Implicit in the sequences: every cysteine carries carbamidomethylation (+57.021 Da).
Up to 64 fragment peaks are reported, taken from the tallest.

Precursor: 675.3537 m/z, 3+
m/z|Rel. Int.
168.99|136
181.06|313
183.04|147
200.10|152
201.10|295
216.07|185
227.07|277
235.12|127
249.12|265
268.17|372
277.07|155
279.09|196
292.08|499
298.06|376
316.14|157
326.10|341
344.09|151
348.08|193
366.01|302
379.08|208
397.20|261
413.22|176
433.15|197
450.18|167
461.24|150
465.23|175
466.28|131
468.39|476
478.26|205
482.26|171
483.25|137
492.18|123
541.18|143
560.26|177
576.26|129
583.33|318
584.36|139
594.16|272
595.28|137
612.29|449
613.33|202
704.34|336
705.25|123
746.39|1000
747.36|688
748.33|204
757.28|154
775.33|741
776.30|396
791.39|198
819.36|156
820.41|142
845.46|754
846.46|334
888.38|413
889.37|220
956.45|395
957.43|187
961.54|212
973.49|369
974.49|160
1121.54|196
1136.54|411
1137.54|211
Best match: APEVSQYIYQVYDSILK(+8)
Est. probability: 99%
Chemical formula: C88[13C]6H142N18[15N]2O29
Theoretical neutral mass: 2023.0394 Da
Bonds covered: 12 of 16
From protein: AP-2 complex subunit beta (AP2B1, P63010)
Labelled peaks: 168.99 b2, 268.17 y2, 298.06 b3, 397.20 b4, 468.39 y4, 478.26 y8-H2O²⁺, 583.33 y5, 584.36 y5 13C, 594.16 b6-H2O, 612.29 b6, 613.33 b6 13C, 746.39 y6, 757.28 b7-H2O, 775.33 b7, 776.30 b7 13C, 845.46 y7, 846.46 y7 13C, 888.38 b8, 889.37 b8 13C, 973.49 y8, 974.49 y8 13C, 1136.54 y9, 1137.54 y9 13C

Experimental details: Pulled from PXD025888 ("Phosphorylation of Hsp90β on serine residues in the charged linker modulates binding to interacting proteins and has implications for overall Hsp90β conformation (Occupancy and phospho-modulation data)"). Taxon: Homo sapiens. The mass spectrometer used for acquisition was Orbitrap Fusion. Expect fragment mass errors of up to 0.5 m/z.